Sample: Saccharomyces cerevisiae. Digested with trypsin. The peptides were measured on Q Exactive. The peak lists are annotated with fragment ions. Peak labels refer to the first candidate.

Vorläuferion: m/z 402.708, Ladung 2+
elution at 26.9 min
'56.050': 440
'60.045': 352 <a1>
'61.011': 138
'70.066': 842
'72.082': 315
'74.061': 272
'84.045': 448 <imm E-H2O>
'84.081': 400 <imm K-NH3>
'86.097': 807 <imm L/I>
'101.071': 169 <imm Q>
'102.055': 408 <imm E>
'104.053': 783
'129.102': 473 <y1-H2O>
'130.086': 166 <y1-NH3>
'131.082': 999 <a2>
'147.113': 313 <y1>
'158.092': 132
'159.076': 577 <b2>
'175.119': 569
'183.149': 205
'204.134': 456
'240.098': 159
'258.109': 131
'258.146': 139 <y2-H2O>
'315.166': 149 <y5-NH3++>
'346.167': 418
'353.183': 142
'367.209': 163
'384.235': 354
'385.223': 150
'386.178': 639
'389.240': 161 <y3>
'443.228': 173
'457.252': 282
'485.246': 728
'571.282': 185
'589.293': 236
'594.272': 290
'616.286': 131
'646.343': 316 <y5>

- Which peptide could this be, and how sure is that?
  {"SAEQLEK": "85%", "another sequence or form": "15%"}
Apparently also in the isolation window: NRDVMEQQGK, 3+, precursor 402.20. Ions: y2 204.134, b3 386.178, b4 485.246, y5 589.293, b5 616.286